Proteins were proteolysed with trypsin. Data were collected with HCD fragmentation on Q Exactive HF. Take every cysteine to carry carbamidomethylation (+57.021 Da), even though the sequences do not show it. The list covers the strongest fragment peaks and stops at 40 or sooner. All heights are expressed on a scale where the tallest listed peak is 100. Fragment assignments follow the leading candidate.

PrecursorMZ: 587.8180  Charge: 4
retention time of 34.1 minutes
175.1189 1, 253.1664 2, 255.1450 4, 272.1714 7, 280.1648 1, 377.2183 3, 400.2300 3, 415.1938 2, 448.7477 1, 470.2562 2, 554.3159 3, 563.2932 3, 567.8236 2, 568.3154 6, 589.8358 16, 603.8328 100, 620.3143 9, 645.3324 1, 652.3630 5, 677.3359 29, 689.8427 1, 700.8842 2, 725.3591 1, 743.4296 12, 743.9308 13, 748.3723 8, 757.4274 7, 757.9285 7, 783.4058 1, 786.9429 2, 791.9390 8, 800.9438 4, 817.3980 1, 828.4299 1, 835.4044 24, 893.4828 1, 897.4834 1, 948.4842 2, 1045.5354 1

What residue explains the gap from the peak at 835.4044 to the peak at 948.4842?
Here the gap is 113.0798, a match for leucine or isoleucine (L/I) with its residue mass of 113.0841.

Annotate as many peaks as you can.
175.1189 y1 +R; 272.1714 y2 +P; 400.2300 y3 +Q; 563.2932 y4 +Y; 620.3143 y5 +G; 677.3359 y6 +G; 748.3723 y7 +A; 835.4044 y8 +S; 948.4842 y9 +I; 1045.5354 y10 +P; 415.1938 b3 +REE; 783.4058 b7; 470.2562 b8^2+ +R; 568.3154 b10^2+ +PV; 603.8328 b11^2+ +A; 652.3630 b12^2+ +P; 700.8842 b13^2+ +P; 757.4274 b14^2+ +I; 800.9438 b15^2+ +S; 893.4828 b18^2+ +AGG; 255.1450 y2-17; 817.3980 y8-18; 791.9390 b15-18^2+; 757.9285 b14^2+ 13C

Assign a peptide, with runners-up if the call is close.
REEAPSLRPVAPPISAGGYQPR (prob. 99%)